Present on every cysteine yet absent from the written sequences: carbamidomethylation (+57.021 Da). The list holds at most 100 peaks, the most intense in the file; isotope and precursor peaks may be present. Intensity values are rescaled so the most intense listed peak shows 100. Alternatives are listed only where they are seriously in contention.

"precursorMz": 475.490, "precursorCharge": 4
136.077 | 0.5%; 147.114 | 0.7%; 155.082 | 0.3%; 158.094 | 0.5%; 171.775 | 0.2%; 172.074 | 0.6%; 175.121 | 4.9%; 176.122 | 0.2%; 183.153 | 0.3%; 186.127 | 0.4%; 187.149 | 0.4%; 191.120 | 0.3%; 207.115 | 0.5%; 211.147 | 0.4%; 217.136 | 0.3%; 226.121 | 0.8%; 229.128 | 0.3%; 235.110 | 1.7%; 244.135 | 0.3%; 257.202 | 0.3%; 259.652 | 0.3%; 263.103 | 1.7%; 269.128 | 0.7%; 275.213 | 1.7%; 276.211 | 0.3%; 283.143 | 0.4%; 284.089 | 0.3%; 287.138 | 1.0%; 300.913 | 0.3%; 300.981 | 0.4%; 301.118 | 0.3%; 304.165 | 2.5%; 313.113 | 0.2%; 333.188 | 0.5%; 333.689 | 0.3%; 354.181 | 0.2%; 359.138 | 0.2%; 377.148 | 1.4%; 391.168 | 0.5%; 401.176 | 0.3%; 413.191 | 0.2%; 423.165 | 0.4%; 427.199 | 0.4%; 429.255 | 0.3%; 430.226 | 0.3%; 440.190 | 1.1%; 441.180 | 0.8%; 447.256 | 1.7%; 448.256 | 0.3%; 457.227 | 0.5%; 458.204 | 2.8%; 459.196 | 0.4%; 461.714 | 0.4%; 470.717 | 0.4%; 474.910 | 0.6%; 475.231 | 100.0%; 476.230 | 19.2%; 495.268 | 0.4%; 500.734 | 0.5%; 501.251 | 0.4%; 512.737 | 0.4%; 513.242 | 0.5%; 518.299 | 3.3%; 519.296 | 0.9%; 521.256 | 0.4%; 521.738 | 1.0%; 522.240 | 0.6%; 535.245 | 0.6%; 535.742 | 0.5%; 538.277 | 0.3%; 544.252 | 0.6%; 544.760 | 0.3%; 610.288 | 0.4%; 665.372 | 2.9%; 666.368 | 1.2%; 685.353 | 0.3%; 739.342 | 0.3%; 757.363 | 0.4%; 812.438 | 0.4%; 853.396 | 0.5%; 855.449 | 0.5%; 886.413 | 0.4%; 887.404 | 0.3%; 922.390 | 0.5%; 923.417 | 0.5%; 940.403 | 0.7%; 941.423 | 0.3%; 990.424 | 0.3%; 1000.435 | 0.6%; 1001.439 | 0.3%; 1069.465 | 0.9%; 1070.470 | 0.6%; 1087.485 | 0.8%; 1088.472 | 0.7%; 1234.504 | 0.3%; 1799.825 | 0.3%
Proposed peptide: FPLHFDENSFFAGDKK, probability 99%
PTMs: none; Elemental formula: C90H123N21O25; Theoretical neutral mass: 1897.8999 Da; Intensity explained: 11%; Backbone bonds with an ion: 10 of 15; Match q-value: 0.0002; Protein: ERO1-like protein alpha (ERO1A, Q96HE7); Measured neutral mass: 1897.931 Da; Stretches of unproven order: F1-H4, F5-D6, G13-D14
Identified fragments: y5 (518.30) | y6 (665.37) | y2 (275.21) | y4 (447.26) | b9-H2O (1069.47) | b9 (1087.49) | y1 (147.11) | b9 2+ (544.25) | b8 (1000.44) | b9-H2O 2+ (535.25) | b9-H2O isotope (1070.47) | b8 2+ (500.73) | y6 2+ (333.19) | b9-H2O 2+ isotope (535.74) | b4 (495.27) | b6 (757.36) | y7 (812.44) | b7 (886.41) | b6-H2O (739.34) | y5 2+ (259.65) | y4 isotope (448.26) | b8 isotope (1001.44) | a2 (217.14) | y4-H2O (429.26) | y4-NH3 (430.23) | y6 2+ isotope (333.69)

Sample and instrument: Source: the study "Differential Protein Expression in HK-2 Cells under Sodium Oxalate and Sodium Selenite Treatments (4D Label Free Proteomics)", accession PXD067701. Organism of origin: Homo sapiens. Experimental condition: strain: HK-2; material: cells. The digesting enzyme was trypsin. Instrument = Q Exactive; fragmentation = HCD.